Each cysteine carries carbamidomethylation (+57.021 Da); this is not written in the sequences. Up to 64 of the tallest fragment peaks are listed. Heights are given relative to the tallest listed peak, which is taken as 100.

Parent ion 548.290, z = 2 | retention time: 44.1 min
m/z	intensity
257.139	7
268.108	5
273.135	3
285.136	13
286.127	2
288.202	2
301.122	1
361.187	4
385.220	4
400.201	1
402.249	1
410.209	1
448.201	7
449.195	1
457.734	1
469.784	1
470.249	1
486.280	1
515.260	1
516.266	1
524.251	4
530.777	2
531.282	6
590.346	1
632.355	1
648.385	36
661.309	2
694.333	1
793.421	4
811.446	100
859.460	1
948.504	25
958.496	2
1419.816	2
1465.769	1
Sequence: FHYVFNLR - 99%
Modified residues: none
Formula: C54H74N14O11
Share of listed intensity explained: 83%
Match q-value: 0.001
Peak identities:
m/z 811.446: y6
m/z 648.385: y5
m/z 948.504: y7
m/z 285.136: b2
m/z 257.139: a2
m/z 448.201: b3
m/z 361.187: int(VFN)
m/z 524.251: int(YVFN)
m/z 385.220: y3-NH3
m/z 288.202: y2
m/z 694.333: b5
m/z 402.249: y3
m/z 410.209: int(YVF)
m/z 400.201: int(HYV)

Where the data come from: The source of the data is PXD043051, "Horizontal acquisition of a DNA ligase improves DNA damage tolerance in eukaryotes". Sample species: Adineta vaga. Conditions of this sample: material: whole animal soluble protein extract. Cleaved with trypsin. Data were collected on timsTOF Pro.